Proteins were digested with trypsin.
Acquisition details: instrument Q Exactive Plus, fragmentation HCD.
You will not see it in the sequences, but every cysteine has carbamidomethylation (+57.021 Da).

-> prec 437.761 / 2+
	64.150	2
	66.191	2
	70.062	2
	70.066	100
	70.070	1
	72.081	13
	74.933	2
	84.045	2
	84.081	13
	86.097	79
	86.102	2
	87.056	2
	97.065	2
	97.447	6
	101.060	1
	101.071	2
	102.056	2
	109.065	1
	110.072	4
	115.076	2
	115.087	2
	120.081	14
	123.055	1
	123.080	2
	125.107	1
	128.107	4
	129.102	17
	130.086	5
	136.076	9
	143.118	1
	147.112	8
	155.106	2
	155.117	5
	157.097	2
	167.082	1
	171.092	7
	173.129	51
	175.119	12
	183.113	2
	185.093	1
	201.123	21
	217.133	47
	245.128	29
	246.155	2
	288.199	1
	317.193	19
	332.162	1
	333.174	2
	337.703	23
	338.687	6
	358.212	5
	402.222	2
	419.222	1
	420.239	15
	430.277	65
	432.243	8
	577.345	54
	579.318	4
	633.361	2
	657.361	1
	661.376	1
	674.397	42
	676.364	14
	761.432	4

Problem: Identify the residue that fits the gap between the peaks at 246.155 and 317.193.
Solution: The interval measures 71.038 and matches alanine (A), residue mass 71.037.

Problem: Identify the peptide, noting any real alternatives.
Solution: {"LSPFLAAR": 0.99}

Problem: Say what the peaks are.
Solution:
70.07  imm. P
86.10  imm. L/I
120.08  imm. F
157.10  int. SP-CO
167.08  int. SP-H2O
173.13  a2
175.12  y1
183.11  b2-H2O
185.09  int. SP
201.12  b2
217.13  int. PF-CO
245.13  int. PF
246.16  y2
317.19  y3
332.16  int. SPF
337.70  y6^2+
358.21  int. PFL
430.28  y4
577.35  y5
674.40  y6
761.43  y7

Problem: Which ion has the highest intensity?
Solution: What appears at m/z 70.066 is imm. P, namely the immonium ion of proline.

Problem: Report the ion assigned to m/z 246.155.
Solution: m/z 246.155 represents y2, namely the last 2 residues (AR), charge 1+.

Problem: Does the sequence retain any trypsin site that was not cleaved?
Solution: Count: 0.

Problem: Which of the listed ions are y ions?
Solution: y1, y2, y3, y4, y5, y6 and y7.